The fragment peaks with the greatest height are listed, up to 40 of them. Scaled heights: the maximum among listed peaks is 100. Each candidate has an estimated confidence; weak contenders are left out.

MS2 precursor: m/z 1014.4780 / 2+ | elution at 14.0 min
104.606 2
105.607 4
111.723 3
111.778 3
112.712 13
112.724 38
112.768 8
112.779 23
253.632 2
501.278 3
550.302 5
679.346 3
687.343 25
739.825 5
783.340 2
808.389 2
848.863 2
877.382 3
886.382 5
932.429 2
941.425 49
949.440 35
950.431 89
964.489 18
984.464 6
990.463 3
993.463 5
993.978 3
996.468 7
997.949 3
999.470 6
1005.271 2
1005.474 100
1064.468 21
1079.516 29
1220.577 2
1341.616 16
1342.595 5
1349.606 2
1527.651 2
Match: SSGIRADFDDREESMGKK (prob. 99%)
PTMs: none; Chemical formula: C82H134N26O32S; Calculated monoisotopic mass: 2026.9378 Da; Error: +1.8 ppm; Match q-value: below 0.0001; Protein: Threonine--tRNA ligase (thrS, Q6M057); Organism: Methanococcus maripaludis; Measured neutral mass: 2026.941 Da
Peak labels:
501.278 → b5
550.302 → y5
679.346 → y6
687.343 → b7
739.825 → b13^2+
783.340 → b14^2+
808.389 → y7
848.863 → b15^2+
877.382 → b16^2+
941.425 → b17^2+
949.440 → b9
964.489 → y8
1005.474 → precursor-18^2+
1064.468 → b10
1079.516 → y9
1220.577 → b11
1341.616 → y11
1349.606 → b12

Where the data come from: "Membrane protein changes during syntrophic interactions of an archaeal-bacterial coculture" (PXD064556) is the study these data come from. Species listed for the study: Nitratidesulfovibrio vulgaris str. Hildenborough and Methanococcus maripaludis S2. Recorded for this sample: treatment: monoculture; material: whole cells; medium: CCMA medium, anaerobic, 37 °C; time: stationary phase. The proteins had been digested by trypsin. Data were collected with HCD fragmentation on Orbitrap Exploris 480.